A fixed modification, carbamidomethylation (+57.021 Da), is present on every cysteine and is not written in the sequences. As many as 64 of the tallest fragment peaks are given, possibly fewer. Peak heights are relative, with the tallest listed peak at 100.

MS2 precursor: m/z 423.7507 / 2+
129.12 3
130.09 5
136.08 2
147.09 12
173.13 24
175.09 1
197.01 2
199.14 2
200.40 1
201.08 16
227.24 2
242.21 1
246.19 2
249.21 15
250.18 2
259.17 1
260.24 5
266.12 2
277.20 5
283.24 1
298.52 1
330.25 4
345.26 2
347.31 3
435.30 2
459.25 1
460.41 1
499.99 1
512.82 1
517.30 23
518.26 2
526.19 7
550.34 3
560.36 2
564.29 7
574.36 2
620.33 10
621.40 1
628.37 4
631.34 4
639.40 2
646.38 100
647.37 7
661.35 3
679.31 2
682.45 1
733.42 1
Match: SLEGLTVK
Assignment confidence: almost certain
Mods: none
Elemental formula: C37H67N9O13
Theoretical neutral mass: 845.4858 Da
Error: +1.2 ppm
Share of listed intensity explained: 66%
Observed mass: 845.487 Da
What each peak is: y1-18 = 129.12, y1-17 = 130.09, y1 = 147.09, a2 = 173.13, b2 = 201.08, y2 = 246.19, y3 = 347.31, y5 = 517.30, y5 iso1 = 518.26, y6-18 = 628.37, y6 = 646.38, y6 iso1 = 647.37

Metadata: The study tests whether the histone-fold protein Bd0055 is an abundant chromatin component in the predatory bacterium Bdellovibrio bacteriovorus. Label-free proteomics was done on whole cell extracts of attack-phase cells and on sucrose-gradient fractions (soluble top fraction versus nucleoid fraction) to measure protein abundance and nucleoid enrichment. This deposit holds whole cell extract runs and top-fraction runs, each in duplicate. The sample: organism: Bdellovibrio bacteriovorus; material: cells; extract: sucrose gradient top fraction (soluble cytosolic proteins); method: LTQ Orbitrap Velos, CID, 120 min stepped gradient. The digest was prepared with trypsin. Which fragmentation method? CID. MS2 resolution: low (0.5 m/z tolerance).